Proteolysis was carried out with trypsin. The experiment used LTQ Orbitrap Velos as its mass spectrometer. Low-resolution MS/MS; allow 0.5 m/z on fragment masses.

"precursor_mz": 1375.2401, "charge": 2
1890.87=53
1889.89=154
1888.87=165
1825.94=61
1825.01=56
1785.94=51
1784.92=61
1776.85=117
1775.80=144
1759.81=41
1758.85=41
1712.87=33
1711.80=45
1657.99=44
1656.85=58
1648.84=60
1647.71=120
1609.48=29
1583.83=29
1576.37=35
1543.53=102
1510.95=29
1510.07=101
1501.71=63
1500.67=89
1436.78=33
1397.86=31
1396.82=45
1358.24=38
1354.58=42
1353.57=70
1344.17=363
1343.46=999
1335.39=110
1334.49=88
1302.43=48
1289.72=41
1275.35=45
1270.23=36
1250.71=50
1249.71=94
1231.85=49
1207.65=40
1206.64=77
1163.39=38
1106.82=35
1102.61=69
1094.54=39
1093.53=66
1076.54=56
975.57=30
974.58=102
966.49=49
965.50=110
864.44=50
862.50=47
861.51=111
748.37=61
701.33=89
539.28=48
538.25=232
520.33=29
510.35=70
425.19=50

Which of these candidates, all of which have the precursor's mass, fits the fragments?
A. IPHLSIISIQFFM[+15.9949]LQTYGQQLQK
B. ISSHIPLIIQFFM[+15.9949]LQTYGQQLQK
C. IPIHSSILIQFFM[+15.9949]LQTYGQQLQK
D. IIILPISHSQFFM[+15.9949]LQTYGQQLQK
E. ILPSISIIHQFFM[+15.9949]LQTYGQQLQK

Option B, ISSHIPLIIQFFM[+15.9949]LQTYGQQLQK. b and y ions matched: 20 for A, 26 for B, 21 for C, 17 for D and 17 for E.

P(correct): 0.99
Peak assignments: b4 at 425.19 | a5 at 510.35 | b5-H2O at 520.33 | b5 at 538.25 | b5 isotope at 539.28 | y6 at 701.33 | b7 at 748.37 | b8 at 861.51 | b8 isotope at 862.50 | y7 at 864.44 | y8 at 965.50 | y8 isotope at 966.49 | b9 at 974.58 | b9 isotope at 975.57 | y9-NH3 at 1076.54 | y9 at 1093.53 | y9 isotope at 1094.54 | b10 at 1102.61 | y10 at 1206.64 | y10 isotope at 1207.65 | b11 at 1249.71 | b11 isotope at 1250.71 | y21 2+ at 1275.35 | y11 at 1353.57 | y11 isotope at 1354.58 | b12 at 1396.82 | b12 isotope at 1397.86 | y12 at 1500.67 | y12 isotope at 1501.71 | y13 at 1647.71 | y13 isotope at 1648.84 | b14 at 1656.85 | b14 isotope at 1657.99 | y14-NH3 at 1758.85 | y14-NH3 isotope at 1759.81 | y14 at 1775.80 | y14 isotope at 1776.85 | b15 at 1784.92 | b15 isotope at 1785.94 | y15 at 1888.87 | y15 isotope at 1889.89